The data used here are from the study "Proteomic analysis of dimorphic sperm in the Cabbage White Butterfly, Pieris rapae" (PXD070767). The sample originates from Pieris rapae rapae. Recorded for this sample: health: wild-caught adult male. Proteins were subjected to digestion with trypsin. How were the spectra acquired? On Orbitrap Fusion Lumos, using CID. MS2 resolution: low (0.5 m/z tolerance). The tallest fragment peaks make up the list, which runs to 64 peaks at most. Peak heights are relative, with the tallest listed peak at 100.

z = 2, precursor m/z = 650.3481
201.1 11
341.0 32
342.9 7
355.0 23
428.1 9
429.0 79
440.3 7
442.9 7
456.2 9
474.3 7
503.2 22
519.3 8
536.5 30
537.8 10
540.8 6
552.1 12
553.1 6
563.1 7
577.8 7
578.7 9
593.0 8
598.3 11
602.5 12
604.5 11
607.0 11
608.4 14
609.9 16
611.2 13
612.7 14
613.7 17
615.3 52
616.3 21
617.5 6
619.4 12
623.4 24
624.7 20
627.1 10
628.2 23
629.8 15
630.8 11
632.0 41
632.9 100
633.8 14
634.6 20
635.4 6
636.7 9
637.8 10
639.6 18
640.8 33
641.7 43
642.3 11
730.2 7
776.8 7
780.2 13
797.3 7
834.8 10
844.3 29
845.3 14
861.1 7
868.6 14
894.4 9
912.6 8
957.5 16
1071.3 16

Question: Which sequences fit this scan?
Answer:
1. DLNINNLDQLK [99%]

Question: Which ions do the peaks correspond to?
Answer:
ion	m/z
a2	201.1
b3	342.9
a4	428.1
b4	456.2
y4	503.2
y9 2+	536.5
b5-H2O	552.1
y10 2+	593.0
y5-H2O	598.3
p-H2O 2+	641.7
y6	730.2
b7	797.3
y7	844.3
y7 M+1	845.3
b8-H2O	894.4
y8	957.5
y9	1071.3

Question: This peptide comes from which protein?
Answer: Transferrin (PIBRA_LOCUS13570, A0A9P0TUW1, Pieris brassicae), residues 126 to 136 (shared; other genes: 1).

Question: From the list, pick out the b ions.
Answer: b3, b4 and b7.